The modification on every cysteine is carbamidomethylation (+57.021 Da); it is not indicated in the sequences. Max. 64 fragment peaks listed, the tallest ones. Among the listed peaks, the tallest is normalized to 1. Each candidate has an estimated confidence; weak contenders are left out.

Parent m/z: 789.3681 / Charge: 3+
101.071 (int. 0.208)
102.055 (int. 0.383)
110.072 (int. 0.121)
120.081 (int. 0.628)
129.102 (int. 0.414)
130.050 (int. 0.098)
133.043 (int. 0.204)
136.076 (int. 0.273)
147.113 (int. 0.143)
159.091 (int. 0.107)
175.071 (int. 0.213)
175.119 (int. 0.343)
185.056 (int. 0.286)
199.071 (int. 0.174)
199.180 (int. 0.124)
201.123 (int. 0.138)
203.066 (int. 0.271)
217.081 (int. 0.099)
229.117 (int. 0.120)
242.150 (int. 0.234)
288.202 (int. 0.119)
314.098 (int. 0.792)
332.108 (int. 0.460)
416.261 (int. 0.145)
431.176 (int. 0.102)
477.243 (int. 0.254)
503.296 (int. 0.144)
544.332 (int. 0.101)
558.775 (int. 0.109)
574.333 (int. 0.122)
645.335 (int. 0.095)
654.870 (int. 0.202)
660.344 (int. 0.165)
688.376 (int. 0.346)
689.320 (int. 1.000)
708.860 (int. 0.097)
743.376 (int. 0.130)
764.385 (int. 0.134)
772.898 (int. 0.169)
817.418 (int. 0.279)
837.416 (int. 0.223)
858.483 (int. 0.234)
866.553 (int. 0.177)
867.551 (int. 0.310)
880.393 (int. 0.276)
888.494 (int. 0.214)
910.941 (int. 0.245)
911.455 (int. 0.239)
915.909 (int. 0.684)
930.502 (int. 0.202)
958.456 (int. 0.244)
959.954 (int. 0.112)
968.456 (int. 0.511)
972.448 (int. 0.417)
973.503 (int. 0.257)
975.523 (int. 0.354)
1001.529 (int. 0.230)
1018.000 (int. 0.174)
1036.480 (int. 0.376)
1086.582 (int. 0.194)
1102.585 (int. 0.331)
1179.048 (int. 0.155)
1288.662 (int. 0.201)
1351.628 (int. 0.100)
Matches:
1. DSEVDFEQQWTALKPDTNSR (confident)
Mods: none
Chemical formula: C101H152N28O38
Calculated mass: 2365.0822 Da
Precursor mass error: +0.1 ppm
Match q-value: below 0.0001
Species: Mus musculus
Interpreted peaks:
101.071 (int. 0.208) <immonium Q>
102.055 (int. 0.383) <immonium E>
110.072 (int. 0.121) <?>
120.081 (int. 0.628) <immonium F>
129.102 (int. 0.414) <?>
130.050 (int. 0.098) <?>
133.043 (int. 0.204) <?>
136.076 (int. 0.273) <?>
147.113 (int. 0.143) <?>
159.091 (int. 0.107) <immonium W>
175.071 (int. 0.213) <a2+>
175.119 (int. 0.343) <y1+>
185.056 (int. 0.286) <b2-H2O+>
199.071 (int. 0.174) <internal SE-H2O>
199.180 (int. 0.124) <?>
201.123 (int. 0.138) <internal EV-CO>
203.066 (int. 0.271) <b2+>
217.081 (int. 0.099) <internal SE>
229.117 (int. 0.120) <internal EV>
242.150 (int. 0.234) <?>
288.202 (int. 0.119) <?>
314.098 (int. 0.792) <b3-H2O+>
332.108 (int. 0.460) <b3+>
416.261 (int. 0.145) <?>
431.176 (int. 0.102) <b4+>
477.243 (int. 0.254) <y4+>
503.296 (int. 0.144) <?>
544.332 (int. 0.101) <?>
558.775 (int. 0.109) <?>
574.333 (int. 0.122) <?>
645.335 (int. 0.095) <?>
654.870 (int. 0.202) <?>
660.344 (int. 0.165) <?>
688.376 (int. 0.346) <?>
689.320 (int. 1.000) <y6+>
708.860 (int. 0.097) <y12++>
743.376 (int. 0.130) <?>
764.385 (int. 0.134) <y13-NH3++>
772.898 (int. 0.169) <y13++>
817.418 (int. 0.279) <y7+>
837.416 (int. 0.223) <y14++>
858.483 (int. 0.234) <?>
866.553 (int. 0.177) <?>
867.551 (int. 0.310) <?>
880.393 (int. 0.276) <?>
888.494 (int. 0.214) <?>
910.941 (int. 0.245) <y15++>
911.455 (int. 0.239) <?>
915.909 (int. 0.684) <?>
930.502 (int. 0.202) <y8+>
958.456 (int. 0.244) <?>
959.954 (int. 0.112) <y16-NH3++>
968.456 (int. 0.511) <y16++>
972.448 (int. 0.417) <?>
973.503 (int. 0.257) <?>
975.523 (int. 0.354) <?>
1001.529 (int. 0.230) <y9+>
1018.000 (int. 0.174) <y17++>
1036.480 (int. 0.376) <?>
1086.582 (int. 0.194) <?>
1102.585 (int. 0.331) <y10+>
1179.048 (int. 0.155) <?>
1288.662 (int. 0.201) <y11+>
1351.628 (int. 0.100) <?>

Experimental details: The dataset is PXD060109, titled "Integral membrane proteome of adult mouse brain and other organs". Sample from Mus musculus. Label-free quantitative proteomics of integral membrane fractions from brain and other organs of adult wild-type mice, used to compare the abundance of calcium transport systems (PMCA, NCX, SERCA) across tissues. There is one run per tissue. Sample conditions: genotype: wild type; material: forebrain; extract: integral membrane fraction (carbonate-extracted); time: adult. The protease here was trypsin.